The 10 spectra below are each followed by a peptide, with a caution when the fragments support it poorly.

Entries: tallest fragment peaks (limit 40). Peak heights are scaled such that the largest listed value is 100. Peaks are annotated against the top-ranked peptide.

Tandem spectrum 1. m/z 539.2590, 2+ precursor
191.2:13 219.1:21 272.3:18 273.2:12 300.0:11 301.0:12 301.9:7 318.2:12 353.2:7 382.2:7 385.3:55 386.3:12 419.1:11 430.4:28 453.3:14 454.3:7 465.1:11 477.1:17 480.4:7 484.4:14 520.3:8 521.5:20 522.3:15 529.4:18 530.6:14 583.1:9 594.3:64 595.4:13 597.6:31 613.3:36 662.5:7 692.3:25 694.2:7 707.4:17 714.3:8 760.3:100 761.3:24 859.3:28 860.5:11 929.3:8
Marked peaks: 613.3 y5, 760.3 y6 +F, 859.3 y7 +V, 430.4 y7²⁺, 219.1 b2 +AF, 318.2 b3 +V, 522.3 b5 +FG, 662.5 y6-H3PO4, 692.3 b7-H3PO4, 191.2 a2, 761.3 y6 iso1, 860.5 y7 iso1
Sequence: AFVFGS[+79.9663]TIR (uncertain); else AFVFGST[+79.9663]IR (uncertain)
Positional isomers that this scan does not fully resolve.

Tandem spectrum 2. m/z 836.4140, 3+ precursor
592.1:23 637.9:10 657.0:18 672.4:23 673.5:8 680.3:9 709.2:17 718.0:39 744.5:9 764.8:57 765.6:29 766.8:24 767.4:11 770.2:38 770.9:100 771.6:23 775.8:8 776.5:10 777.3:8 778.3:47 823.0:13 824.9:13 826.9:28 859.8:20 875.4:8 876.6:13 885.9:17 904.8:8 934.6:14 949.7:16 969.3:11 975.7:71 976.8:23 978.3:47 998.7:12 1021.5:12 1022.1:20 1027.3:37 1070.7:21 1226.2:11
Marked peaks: 765.6 y7, 975.7 y9 +PL, 657.0 y12²⁺ +EHA, 764.8 y14²⁺ +TD, 934.6 y17²⁺ +T[+79.9663]AS, 998.7 y19²⁺ +GA, 1027.3 y20²⁺ +G, 1070.7 y21²⁺ +S, 770.2 y23³⁺ +PA, 949.7 y19-H3PO4²⁺, 978.3 y20-H3PO4²⁺, 1021.5 y21-H3PO4²⁺, 718.0 b17-H3PO4²⁺, 823.0 b19-H3PO4²⁺, 976.8 y9 iso1
Sequence: AAGPASGGAT[+79.9663]ASTDEHAPLPLPVLAR (uncertain); else AAGPASGGATAS[+79.9663]TDEHAPLPLPVLAR (outside chance); else AAGPASGGATAST[+79.9663]DEHAPLPLPVLAR (outside chance)
Positional isomers that this scan does not fully resolve.

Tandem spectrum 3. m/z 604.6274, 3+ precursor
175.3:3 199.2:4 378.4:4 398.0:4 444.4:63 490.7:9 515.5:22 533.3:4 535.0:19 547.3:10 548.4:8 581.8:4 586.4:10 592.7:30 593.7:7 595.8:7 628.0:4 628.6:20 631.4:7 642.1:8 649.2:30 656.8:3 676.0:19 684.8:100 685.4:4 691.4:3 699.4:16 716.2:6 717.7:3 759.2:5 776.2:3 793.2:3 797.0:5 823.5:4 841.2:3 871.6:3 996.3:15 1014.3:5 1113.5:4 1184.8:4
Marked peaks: 175.3 y1 +R, 444.4 y4 +PAT, 515.5 y5 +A, 628.6 y6 +L, 699.4 y7 +A, 1113.5 b11, 592.7 b12²⁺ +A, 649.2 b13²⁺ +L, 684.8 b14²⁺ +A, 676.0 b14-H2O²⁺
Sequence: T[+79.9663]PSSAAFNGTVALAPATR (outside chance); else TPSS[+79.9663]AAFNGTVALAPATR (outside chance); else TPS[+79.9663]SAAFNGTVALAPATR (outside chance)
Positional isomers that this scan does not fully resolve.

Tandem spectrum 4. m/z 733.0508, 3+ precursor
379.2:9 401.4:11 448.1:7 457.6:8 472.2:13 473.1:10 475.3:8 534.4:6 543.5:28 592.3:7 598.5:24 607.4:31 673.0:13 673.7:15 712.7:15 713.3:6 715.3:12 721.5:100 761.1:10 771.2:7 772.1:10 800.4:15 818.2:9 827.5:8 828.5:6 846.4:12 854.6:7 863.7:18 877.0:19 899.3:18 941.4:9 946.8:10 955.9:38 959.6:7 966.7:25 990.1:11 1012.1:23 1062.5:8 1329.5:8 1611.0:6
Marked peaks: 401.4 y3 +LLR, 472.2 y4 +A, 543.5 y5 +A, 966.7 y10, 673.7 y13²⁺ +PTT[+79.9663], 721.5 y14²⁺ +P, 475.3 b11²⁺, 863.7 b19²⁺, 899.3 b20²⁺ +A, 955.9 b21²⁺ +L, 1012.1 b22²⁺ +L, 673.0 y14-H3PO4²⁺, 607.4 b13-H2O²⁺, 854.6 b19-H2O²⁺, 946.8 b21-H2O²⁺
Sequence: QPSLGGGGTPPTT[+79.9663]PAAALAALLR (uncertain); else QPSLGGGGTPPT[+79.9663]TPAAALAALLR (outside chance); else QPS[+79.9663]LGGGGTPPTTPAAALAALLR (outside chance)
Positional isomers that this scan does not fully resolve.

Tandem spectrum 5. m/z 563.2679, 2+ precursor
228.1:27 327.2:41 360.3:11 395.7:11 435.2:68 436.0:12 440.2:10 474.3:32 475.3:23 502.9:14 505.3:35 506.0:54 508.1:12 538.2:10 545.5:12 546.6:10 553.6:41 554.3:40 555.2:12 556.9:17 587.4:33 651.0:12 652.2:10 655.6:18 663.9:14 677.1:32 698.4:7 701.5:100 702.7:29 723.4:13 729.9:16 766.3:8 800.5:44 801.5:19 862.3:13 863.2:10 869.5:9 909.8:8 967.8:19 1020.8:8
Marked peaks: 360.3 y3 +NVK, 474.3 y4 +N, 587.4 y5 +I, 701.5 y6 +N, 800.5 y7 +V, 652.2 b6, 766.3 b7 +N, 869.5 y8-H3PO4, 435.2 y8-H3PO4²⁺, 228.1 b3-H3PO4, 327.2 b4-H3PO4, 702.7 y6 iso1, 801.5 y7 iso1
Sequence: SAS[+79.9663]VNINNVK (probable); else S[+79.9663]ASVNINNVK (outside chance)
Positional isomers that this scan does not fully resolve.
Modifications: phosphorylation on S3 | Elemental formula: C43H77N14O19P | Theoretical neutral mass: 1124.5227 Da | Error: -1.3 ppm | Stretches of unproven order: S1-S3, N8-K10

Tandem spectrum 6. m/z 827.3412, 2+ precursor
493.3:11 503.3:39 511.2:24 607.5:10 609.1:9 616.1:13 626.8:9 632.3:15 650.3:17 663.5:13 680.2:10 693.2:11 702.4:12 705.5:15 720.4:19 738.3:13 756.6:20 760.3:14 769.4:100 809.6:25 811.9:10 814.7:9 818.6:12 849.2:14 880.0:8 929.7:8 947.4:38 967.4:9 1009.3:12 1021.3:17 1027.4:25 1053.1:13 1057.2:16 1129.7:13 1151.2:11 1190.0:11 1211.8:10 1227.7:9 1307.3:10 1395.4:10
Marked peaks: 503.3 y4, 632.3 y5 +E, 1027.4 y8 +S[+79.9663]LD, 1227.7 y10 +SL, 1151.2 b10, 1009.3 y8-H2O, 1129.7 y10-H3PO4, 609.1 b6-H2O, 818.6 prec-H2O²⁺
Sequence: AS[+79.9663]STSLS[+79.9663]LDETNLR (uncertain); else ASS[+79.9663]TSLS[+79.9663]LDETNLR (outside chance); else AS[+79.9663]STS[+79.9663]LSLDETNLR (outside chance)
Positional isomers that this scan does not fully resolve.

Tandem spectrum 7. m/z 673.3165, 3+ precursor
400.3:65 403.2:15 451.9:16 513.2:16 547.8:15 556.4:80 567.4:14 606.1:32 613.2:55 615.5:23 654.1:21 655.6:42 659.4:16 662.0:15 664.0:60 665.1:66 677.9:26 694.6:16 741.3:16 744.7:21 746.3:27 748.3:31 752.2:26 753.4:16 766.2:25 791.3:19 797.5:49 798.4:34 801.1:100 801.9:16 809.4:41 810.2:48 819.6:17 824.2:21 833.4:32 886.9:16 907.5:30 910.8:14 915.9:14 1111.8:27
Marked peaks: 400.3 y3 +PQR, 513.2 y4 +L, 1111.8 y9, 556.4 y9²⁺, 606.1 y10²⁺ +V, 677.9 y12²⁺ +GS, 797.5 y15²⁺ +PAA, 833.4 y16²⁺ +A, 907.5 b10, 810.2 b16²⁺, 824.2 y16-H2O²⁺, 654.1 b14-H3PO4²⁺, 744.7 b15-H2O²⁺, 801.1 b16-H2O²⁺
Sequence: S[+79.9663]ADAPAAGSVPVDWTLPQR (probable)
Modifications: phosphorylation on S1 | Elemental formula: C85H133N24O31P | Theoretical neutral mass: 2016.9306 Da | Error: -1.5 ppm | Stretches of unproven order: S1-D3, P5-A7, G8-S9, P11-T15, P17-R19

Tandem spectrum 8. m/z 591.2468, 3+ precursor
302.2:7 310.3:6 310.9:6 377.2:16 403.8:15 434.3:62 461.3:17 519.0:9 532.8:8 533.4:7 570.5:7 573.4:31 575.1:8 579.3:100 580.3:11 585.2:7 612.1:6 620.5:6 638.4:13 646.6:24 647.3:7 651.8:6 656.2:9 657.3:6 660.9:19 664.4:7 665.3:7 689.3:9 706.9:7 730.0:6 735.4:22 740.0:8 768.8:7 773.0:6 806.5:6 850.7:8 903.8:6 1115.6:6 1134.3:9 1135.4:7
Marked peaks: 377.2 y3 +TTR, 434.3 y4 +G, 310.9 y5²⁺ +W, 735.4 y6 +D, 651.8 y11²⁺, 730.0 y12²⁺ +R, 656.2 b6, 519.0 b9²⁺ +S[+79.9663]VD, 773.0 y14-H3PO4²⁺, 638.4 b6-H2O, 660.9 b11-H2O²⁺, 689.3 b12-H2O²⁺, 740.0 b13-H2O²⁺
Sequence: EPSRADS[+79.9663]VDDWGTTR (probable)
Modifications: phosphorylation on S7 | Elemental formula: C69H107N22O31P | Theoretical neutral mass: 1770.7210 Da | Error: -1.4 ppm | Stretches of unproven order: E1-S3, A5-D6, S7-D9, T13-R15

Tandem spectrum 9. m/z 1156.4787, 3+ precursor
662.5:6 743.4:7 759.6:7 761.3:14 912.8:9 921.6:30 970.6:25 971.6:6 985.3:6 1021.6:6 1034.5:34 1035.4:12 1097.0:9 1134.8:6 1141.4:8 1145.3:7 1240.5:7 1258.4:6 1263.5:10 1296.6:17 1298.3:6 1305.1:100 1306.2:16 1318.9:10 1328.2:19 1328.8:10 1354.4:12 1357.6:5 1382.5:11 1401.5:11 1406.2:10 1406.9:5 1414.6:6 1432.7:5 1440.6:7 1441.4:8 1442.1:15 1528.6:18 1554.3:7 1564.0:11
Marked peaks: 759.6 y9, 970.6 y21²⁺, 1034.5 y22²⁺ +K, 1141.4 y25²⁺ +AAA, 761.3 y25³⁺, 1263.5 y27²⁺ +DE, 1441.4 y31²⁺, 1258.4 b13, 1528.6 b16 +AAK, 1401.5 y17-H3PO4, 1554.3 y33-H2O²⁺, 1382.5 b15-H2O, 921.6 y21-H3PO4²⁺ or y20²⁺
Sequence: EAAADEAGVEDEAAAKPDVEGDGGS[+79.9663]GDDAAAAEAGAK (probable)
Modifications: phosphorylation on S25 | Elemental formula: C135H212N39O66P | Theoretical neutral mass: 3466.4169 Da | Error: -0.8 ppm | Stretches of unproven order: E1-E6, A7-E10, D11-E12, P17-D28, A29-K37

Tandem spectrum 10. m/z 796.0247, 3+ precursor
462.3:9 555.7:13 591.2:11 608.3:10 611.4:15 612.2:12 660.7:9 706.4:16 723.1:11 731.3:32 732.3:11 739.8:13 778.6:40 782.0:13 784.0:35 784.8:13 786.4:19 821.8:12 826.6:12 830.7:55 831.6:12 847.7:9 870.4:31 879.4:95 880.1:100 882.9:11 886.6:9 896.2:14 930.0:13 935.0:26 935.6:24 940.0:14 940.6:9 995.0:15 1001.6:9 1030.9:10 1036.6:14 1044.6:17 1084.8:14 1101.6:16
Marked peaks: 731.3 y12²⁺, 830.7 y15²⁺ +GAA, 879.4 y16²⁺ +P, 1044.6 y19²⁺ +TTQ, 1101.6 y20²⁺ +N, 782.0 y15-H3PO4²⁺, 870.4 y16-H2O²⁺, 555.7 b12²⁺ or y9²⁺, 821.8 b16²⁺ or y15-H2O²⁺
Sequence: LANTTQPGAAPSS[+79.9663]PLRS[+79.9663]PM[+15.9949]TGR (uncertain); else LANTTQPGAAPS[+79.9663]SPLRS[+79.9663]PM[+15.9949]TGR (outside chance); else LANTTQPGAAPSS[+79.9663]PLRSPM[+15.9949]T[+79.9663]GR (outside chance)
Positional isomers that this scan does not fully resolve.

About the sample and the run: Protein cleavage by trypsin. The instrument in this experiment was LTQ Orbitrap. MS2 resolution: low (0.5 m/z tolerance).